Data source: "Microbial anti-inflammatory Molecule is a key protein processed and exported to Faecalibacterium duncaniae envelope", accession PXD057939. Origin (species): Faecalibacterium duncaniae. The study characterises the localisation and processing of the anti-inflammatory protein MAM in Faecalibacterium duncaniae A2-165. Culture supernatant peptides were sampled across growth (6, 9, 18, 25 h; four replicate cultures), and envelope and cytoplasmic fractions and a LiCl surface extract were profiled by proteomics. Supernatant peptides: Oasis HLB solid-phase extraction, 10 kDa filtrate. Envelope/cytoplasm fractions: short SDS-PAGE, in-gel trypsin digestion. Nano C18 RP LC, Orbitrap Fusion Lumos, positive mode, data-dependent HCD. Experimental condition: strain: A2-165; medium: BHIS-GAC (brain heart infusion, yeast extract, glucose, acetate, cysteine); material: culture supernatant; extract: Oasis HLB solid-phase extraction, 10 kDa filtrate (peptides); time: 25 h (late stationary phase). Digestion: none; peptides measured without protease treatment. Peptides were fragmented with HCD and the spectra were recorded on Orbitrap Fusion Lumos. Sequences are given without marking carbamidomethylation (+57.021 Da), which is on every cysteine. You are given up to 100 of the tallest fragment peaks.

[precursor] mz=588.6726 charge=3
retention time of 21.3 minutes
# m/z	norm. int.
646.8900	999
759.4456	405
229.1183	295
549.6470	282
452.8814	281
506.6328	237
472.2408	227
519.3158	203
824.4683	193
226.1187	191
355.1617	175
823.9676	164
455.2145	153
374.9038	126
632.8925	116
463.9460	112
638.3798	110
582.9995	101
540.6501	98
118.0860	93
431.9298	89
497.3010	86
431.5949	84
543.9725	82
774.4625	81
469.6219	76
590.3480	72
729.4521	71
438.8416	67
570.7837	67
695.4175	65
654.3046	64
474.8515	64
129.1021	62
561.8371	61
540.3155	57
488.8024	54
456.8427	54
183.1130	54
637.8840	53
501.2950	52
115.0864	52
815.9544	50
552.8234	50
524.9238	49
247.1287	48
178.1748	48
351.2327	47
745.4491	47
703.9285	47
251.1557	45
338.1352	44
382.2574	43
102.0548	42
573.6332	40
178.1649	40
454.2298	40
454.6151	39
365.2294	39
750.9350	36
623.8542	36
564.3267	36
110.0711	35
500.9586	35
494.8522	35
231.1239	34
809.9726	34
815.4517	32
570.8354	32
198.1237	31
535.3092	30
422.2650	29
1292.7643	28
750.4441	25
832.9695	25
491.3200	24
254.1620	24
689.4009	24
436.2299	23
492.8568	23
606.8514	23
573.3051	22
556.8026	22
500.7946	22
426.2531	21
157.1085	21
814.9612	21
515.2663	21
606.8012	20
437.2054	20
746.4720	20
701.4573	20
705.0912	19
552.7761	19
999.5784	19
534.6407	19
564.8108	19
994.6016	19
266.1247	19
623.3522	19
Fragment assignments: y(1) (118.0860), y(2) (247.1287), y(4) (472.2408), y(11)^2 (623.3522), b(2) (254.1620), b(3) (382.2574), b(4) (519.3158), b(6) (729.4521), b(6)^2 (365.2294), b(8) (994.6016), b(9)^2 (561.8371), b(10)^2 (590.3480), b(11) (1292.7643), b(11)^2 (646.8900), b(12)^2 (695.4175), b(13)^2 (759.4456), b(14)^2 (823.9676), y(2)-H2O (229.1183), y(4)-H2O (454.2298), y(4)-NH3 (455.2145), b(4)-H2O^2 (251.1557), b(8)-H2O^2 (488.8024), b(11)-H2O^2 (637.8840), b(11)-NH3^2 (638.3798), b(13)-H2O^2 (750.4441), b(13)-NH3^2 (750.9350), b(14)-H2O^2 (814.9612), b(14)-NH3^2 (815.4517), a(4) (491.3200), a(6) (701.4573), precursor-NH3^3 (582.9995), int PQ-CO (198.1237), int PQ (226.1187), int HQ (266.1247), int PQE (355.1617), int HQGL (436.2299), imm E (102.0548), imm H (110.0711), b(14)-NH3^2 isotope (815.9544), b(14)^2 isotope (824.4683)
Leading candidate: RPKHPIKHQGLPQEV
How sure: near certain
Other candidates: n/a
Modifications: none | Chemical formula: C79H130N26O20 | Calculated monoisotopic mass: 1762.9955 Da | Precursor mass error: +0.3 ppm | Bonds covered: 11 of 14 | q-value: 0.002 | Protein match: Alpha-S1-casein (CSN1S1, P02662) | Protein positions: 16-30 | Taxon: Bos taurus | Precursor neutral mass: 1762.996 Da | Residues the ladder does not order: R1-P2, P5-I6, K7-H8